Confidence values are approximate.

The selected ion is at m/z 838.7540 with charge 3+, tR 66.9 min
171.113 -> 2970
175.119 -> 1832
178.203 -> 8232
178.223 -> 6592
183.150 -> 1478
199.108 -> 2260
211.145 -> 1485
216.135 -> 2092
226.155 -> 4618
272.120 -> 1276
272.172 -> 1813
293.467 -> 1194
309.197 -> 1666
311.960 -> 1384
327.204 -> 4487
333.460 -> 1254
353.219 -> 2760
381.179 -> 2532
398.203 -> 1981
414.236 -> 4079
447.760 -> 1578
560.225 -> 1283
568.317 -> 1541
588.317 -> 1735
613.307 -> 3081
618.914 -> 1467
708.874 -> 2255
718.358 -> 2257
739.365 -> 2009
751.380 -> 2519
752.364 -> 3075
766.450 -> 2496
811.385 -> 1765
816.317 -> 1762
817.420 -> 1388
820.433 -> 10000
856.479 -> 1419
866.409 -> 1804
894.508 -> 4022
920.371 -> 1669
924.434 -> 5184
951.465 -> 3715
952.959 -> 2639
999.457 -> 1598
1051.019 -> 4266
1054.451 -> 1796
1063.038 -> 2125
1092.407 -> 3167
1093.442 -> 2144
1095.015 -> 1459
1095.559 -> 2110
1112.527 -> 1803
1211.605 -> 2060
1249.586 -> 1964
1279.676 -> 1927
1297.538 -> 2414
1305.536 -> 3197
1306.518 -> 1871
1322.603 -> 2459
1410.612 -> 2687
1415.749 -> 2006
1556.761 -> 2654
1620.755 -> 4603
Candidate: TPKSPVGVQPILNEHTFC[Carbamidomethyl]AGM[Oxidation]SK, 99%
PTMs: carbamidomethylation on C18 and oxidation on M21 | Formula: C109H176N30O34S2 | Mass error: -0.2 ppm | Matched intensity: 37% | Backbone bonds with an ion: 11 of 22 | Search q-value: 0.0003 | Species: Macaca mulatta | Observed mass: 2513.240 Da
Assigned peaks:
171.113: a2
199.108: b2
216.135: y2-H2O
309.197: b3-H2O
327.204: b3
353.219: int. PVGV
381.179: y3
414.236: b4
447.760: b9++
766.450: b8
817.420: precursor-CH4SO+++
866.409: y15-NH3++
894.508: b9
924.434: y16++
952.959: y17++
1051.019: y19++
1054.451: y9
1297.538: y11
1410.612: y12
1556.761: y14-CH4SO
1620.755: y14

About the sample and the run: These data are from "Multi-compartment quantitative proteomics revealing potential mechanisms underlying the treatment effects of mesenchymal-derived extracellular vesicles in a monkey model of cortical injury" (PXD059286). Species: Macaca mulatta. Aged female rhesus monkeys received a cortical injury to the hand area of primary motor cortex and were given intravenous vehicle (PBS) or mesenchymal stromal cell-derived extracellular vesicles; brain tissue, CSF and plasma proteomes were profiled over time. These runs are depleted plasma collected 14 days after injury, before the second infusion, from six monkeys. Sample conditions: material: depleted plasma; health: cortical injury of primary motor cortex; time: 14 days after injury (before second infusion). The protein sample was treated with trypsin for digestion. The peptide ions were fragmented by HCD; the mass spectrometer was Orbitrap Fusion Lumos.